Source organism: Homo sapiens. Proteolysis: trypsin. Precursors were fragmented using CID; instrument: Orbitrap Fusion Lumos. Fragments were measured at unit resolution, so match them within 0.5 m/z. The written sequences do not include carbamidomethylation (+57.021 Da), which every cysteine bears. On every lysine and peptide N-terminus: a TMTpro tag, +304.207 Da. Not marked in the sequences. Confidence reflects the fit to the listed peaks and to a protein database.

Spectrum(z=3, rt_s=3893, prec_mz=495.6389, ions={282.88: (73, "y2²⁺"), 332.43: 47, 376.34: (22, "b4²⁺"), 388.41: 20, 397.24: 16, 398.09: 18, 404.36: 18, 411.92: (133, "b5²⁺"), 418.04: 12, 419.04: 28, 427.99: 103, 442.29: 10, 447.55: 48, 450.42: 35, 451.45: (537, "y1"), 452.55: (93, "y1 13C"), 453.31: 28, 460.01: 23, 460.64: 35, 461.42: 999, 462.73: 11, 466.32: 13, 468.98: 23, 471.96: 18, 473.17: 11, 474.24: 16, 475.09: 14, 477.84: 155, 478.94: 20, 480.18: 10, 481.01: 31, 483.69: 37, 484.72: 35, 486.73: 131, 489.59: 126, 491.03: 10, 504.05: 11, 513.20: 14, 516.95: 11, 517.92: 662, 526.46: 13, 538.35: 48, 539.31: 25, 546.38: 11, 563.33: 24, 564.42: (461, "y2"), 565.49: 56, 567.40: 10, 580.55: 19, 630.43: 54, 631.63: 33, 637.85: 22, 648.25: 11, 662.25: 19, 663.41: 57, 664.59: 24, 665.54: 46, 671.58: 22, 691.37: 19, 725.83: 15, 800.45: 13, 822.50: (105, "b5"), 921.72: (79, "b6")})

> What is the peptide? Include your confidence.
M(+15.99)LDAAVIK - almost certain

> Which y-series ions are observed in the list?
y1 and y2.

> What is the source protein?
Serrate RNA effector molecule homolog (SRRT, Q9BXP5), residues 249 to 256.